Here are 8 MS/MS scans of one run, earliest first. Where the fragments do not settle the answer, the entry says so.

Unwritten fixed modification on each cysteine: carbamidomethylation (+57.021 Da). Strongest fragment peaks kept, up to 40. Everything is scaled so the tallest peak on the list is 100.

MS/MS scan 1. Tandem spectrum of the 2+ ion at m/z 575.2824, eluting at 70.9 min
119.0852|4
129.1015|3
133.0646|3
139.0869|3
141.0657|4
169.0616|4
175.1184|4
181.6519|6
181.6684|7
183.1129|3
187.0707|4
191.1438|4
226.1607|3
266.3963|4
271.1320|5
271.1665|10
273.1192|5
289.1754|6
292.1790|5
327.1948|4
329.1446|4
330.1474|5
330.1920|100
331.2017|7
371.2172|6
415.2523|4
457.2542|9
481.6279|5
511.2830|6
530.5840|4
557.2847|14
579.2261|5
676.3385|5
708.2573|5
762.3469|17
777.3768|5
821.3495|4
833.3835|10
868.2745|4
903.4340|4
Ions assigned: none made
Suggested sequence: no reliable match

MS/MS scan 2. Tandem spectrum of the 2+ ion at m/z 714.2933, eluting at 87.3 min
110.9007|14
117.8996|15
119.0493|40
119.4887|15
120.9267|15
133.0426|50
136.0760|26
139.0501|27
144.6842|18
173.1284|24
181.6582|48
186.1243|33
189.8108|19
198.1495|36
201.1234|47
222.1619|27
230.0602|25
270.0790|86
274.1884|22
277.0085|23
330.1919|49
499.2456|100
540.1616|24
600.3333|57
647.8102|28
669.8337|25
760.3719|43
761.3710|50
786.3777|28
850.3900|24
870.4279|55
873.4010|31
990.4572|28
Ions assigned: none made
Suggested sequence: no peptide assigned

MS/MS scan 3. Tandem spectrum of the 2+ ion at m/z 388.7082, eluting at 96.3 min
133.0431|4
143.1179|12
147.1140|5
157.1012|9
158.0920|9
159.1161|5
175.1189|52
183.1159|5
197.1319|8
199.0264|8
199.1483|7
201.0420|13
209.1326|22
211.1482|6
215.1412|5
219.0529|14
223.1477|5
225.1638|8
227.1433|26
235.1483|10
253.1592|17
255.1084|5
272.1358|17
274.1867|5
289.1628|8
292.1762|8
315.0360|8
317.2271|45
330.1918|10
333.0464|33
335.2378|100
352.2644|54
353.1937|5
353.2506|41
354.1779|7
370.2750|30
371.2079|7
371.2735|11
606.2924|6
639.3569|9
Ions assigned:
  175.1189 y1 +R
  606.2924 y5
  158.0920 y1-NH3
  143.1179 a2
  133.0431 imm(C(cam))
Suggested sequence: LGICASR (less likely, 25%)

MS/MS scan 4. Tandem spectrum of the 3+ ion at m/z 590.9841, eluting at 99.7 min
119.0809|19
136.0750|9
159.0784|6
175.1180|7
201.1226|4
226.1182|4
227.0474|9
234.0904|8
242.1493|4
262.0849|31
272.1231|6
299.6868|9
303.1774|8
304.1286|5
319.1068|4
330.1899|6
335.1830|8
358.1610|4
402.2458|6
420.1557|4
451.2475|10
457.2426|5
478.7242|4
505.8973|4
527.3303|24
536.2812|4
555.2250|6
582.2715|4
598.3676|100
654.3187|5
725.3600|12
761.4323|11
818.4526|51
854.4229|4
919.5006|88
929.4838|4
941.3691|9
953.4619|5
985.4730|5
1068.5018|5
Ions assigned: none made
Suggested sequence: unassigned
Some peaks fit a peptide that may have been co-isolated: TCTGYPVVQR, charge 2, m/z 590.79; its peaks: y1 175.1180, b2 262.0849, y2 303.1774, y3 402.2458, b4 420.1557, y5 598.3676, y6 761.4323, y7 818.4526, y8 919.5006

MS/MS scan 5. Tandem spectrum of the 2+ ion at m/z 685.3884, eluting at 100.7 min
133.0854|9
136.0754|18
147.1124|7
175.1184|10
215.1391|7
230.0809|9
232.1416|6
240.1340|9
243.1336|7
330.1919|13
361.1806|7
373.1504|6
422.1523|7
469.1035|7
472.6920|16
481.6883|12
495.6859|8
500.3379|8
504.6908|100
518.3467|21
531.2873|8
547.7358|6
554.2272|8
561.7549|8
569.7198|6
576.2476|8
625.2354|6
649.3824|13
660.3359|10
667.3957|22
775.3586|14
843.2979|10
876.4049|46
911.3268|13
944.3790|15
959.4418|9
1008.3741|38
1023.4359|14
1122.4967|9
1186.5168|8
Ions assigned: none made
Suggested sequence: none found

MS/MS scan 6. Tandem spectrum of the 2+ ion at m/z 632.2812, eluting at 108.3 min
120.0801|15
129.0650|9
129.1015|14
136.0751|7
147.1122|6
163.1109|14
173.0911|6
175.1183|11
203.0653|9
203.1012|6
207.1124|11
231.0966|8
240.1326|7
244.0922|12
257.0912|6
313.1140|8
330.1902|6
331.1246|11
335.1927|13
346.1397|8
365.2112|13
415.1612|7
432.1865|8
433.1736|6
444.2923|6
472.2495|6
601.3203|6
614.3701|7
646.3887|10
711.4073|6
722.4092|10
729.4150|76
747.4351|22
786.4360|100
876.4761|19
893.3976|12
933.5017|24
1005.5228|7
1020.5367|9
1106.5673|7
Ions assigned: none made
Suggested sequence: not identified
Some peaks fit a peptide that may have been co-isolated: GADSFGPPSISTK, charge 2, m/z 632.32; its peaks: b2 129.0650, y1 147.1122, b3 244.0922, b4 331.1246, y3 335.1927, y7 729.4150, y8 786.4360, y9 933.5017, y10 1020.5367

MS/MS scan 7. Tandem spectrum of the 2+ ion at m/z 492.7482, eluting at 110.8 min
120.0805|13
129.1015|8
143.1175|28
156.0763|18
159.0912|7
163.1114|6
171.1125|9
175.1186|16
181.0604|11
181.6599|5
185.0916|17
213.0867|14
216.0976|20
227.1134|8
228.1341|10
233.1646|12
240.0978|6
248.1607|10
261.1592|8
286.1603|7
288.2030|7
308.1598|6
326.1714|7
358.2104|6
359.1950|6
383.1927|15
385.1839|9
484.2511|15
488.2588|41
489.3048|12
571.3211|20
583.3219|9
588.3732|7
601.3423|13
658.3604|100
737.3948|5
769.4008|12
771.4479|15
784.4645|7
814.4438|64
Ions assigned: none made
Suggested sequence: unassigned
Some peaks fit a peptide that may have been co-isolated: DPLGIGAANR, charge 2, m/z 492.27; its peaks: y1 175.1186, b2 213.0867, b3 326.1714, b4 383.1927, y5 488.2588, y6 601.3423, y7 658.3604, y8 771.4479

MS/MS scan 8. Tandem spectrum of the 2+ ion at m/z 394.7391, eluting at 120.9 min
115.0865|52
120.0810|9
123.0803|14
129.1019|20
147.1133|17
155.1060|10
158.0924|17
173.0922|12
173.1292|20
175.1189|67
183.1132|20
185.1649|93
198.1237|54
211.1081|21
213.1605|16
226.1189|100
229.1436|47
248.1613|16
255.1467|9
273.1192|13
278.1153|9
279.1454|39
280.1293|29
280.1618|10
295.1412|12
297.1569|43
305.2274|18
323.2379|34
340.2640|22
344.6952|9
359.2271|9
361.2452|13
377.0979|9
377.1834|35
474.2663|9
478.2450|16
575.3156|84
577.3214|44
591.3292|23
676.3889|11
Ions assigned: none made
Suggested sequence: not identified

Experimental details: Origin (species): Mycobacterium tuberculosis H37Rv. Peptides were produced with trypsin as the protease. The spectra were recorded on Orbitrap Eclipse.